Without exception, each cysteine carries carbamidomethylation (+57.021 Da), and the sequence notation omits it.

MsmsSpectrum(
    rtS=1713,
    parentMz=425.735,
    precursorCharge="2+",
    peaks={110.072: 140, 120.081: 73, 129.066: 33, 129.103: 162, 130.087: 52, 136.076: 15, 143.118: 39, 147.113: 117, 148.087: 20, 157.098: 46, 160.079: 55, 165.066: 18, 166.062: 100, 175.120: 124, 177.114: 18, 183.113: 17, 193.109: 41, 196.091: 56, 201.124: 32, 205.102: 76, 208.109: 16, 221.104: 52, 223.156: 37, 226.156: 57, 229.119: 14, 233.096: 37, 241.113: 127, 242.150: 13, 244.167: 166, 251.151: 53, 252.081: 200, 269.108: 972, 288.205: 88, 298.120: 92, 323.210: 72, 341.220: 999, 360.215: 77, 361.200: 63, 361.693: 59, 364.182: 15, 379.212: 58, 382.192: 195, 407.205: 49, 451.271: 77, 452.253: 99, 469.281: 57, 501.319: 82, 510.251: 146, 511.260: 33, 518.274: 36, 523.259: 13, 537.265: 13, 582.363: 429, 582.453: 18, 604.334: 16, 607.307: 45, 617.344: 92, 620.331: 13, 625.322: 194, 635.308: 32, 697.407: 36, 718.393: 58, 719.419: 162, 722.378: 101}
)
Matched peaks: 147.113 y1 | 244.167 y2 | 341.220 y3 | 469.281 y4 | 582.363 y5 | 719.419 y6 | 360.215 y6^2 | 269.108 b2 | 382.192 b3 | 510.251 b4 | 607.307 b5 | 129.103 y1-H2O | 130.087 y1-NH3 | 226.156 y2-H2O | 323.210 y3-H2O | 451.271 y4-H2O | 452.253 y4-NH3 | 364.182 b3-H2O | 241.113 a2 | 223.156 int. HI-CO | 242.150 int. IQ | 251.151 int. HI | 379.212 int. HIQ | 110.072 immonium H
Sequence: MHIQPPK (0.99)
Modifications: none | Species: Homo sapiens | Order taken from the database: none

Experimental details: The origin of the sample is Homo sapiens. Fragmentation | HCD.